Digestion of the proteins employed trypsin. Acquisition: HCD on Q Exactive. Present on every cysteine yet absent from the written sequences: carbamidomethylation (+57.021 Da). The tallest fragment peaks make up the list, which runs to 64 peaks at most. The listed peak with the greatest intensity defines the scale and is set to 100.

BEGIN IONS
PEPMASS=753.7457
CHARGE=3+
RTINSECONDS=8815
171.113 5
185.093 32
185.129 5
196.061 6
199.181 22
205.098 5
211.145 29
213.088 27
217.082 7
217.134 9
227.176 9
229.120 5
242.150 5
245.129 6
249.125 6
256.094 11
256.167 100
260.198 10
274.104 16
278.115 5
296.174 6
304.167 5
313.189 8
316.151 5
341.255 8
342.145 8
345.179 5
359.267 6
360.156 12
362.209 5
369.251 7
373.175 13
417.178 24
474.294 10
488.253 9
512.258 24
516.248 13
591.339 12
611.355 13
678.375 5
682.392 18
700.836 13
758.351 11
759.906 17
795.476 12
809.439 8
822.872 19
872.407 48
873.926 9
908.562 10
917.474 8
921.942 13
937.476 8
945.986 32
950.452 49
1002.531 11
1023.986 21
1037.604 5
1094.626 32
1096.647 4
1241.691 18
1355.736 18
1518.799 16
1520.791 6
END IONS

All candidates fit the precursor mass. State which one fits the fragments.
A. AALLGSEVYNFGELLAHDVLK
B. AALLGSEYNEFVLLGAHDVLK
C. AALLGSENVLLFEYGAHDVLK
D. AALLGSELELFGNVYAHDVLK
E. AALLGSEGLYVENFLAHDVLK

AALLGSEVYNFGELLAHDVLK, choice A. Ion matches (b and y): 20 for A, 12 for B, 12 for C, 11 for D and 12 for E.

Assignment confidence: almost certain, 99%
Matched peaks:
internal GSE-H2O	256.094
b3	256.167
y2	260.198
internal GSE	274.104
internal SEV	316.151
y3-H2O	341.255
y3	359.267
b4	369.251
internal GSEV	373.175
y4	474.294
y5	611.355
y12++	678.375
y6	682.392
y13++	759.906
y7	795.476
y14++	809.439
y8	908.562
y16++	917.474
y17-NH3++	937.476
y17++	945.986
y18++	1002.531
y9	1037.604
y10	1094.626
y11	1241.691
y12	1355.736
y13	1518.799